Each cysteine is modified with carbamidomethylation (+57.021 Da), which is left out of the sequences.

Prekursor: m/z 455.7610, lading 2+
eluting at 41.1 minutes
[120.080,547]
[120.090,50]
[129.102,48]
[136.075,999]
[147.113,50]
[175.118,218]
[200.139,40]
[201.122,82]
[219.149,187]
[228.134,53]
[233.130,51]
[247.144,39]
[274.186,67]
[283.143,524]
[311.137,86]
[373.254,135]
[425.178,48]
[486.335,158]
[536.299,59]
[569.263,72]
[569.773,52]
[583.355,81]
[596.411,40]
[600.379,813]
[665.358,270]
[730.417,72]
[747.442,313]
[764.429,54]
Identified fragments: 175.118 -> y(1) +R, 274.186 -> y(2) +V, 373.254 -> y(3) +V, 486.335 -> y(4) +L, 600.379 -> y(5) +N, 747.442 -> y(6) +F, 311.137 -> b(2) +YF, 425.178 -> b(3) +N, 583.355 -> y(5)-17, 730.417 -> y(6)-17, 283.143 -> a(2), 200.139 -> internal NL-28, 228.134 -> internal NL, 120.080 -> Imm-F, 136.075 -> Imm-Y
Candidates:
- YFNLVVR | 0.99
Modified residues: none | Molecular formula: C44H67N11O10 | Protein match: Myelin regulatory factor homolog 2 (myrf-2, D9PTN5) | Species: Caenorhabditis elegans | Order not fixed by the main ion series: none

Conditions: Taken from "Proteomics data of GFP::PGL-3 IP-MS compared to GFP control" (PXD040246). The specimen is from Caenorhabditis elegans. Recorded for this sample: material: embryos; treatment: heat stress (26 °C); extract: GFP-Trap immunoprecipitation. The peptides come from proteins digested with trypsin. Spectra were acquired by HCD fragmentation; the instrument was Orbitrap Exploris 480.